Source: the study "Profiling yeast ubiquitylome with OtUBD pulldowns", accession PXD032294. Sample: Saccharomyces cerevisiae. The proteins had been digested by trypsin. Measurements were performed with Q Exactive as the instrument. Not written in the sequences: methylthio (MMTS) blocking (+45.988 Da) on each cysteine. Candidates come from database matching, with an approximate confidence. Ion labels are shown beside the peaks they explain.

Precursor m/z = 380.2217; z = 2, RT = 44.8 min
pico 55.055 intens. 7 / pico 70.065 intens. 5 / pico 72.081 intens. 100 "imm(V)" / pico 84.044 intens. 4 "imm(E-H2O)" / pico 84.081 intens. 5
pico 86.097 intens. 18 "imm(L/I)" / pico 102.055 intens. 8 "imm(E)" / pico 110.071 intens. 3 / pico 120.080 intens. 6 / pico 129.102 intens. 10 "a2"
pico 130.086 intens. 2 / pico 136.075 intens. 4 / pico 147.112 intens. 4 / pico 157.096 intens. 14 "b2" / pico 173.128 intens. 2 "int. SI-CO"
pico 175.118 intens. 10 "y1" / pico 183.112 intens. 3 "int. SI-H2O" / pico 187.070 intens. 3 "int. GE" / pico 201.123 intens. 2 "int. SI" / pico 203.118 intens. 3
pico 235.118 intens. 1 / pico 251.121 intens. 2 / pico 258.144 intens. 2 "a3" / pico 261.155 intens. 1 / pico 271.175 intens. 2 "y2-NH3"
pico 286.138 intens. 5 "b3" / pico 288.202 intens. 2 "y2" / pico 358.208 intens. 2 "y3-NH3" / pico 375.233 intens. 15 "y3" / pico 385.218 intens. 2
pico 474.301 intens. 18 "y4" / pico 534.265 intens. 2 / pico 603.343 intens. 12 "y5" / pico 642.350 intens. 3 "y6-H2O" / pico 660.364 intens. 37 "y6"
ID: VGEVSIR
ID confidence: 0.99
Close rivals: none found
PTMs: none; Elemental formula: C32H58N10O11; Theoretical neutral mass: 758.4287 Da; Precursor mass error: +0.3 ppm; Bonds covered: 6 of 6; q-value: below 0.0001; From protein: Oxalate--CoA ligase (PCS60, P38137); Taxon: Saccharomyces cerevisiae; Measured neutral mass: 758.429 Da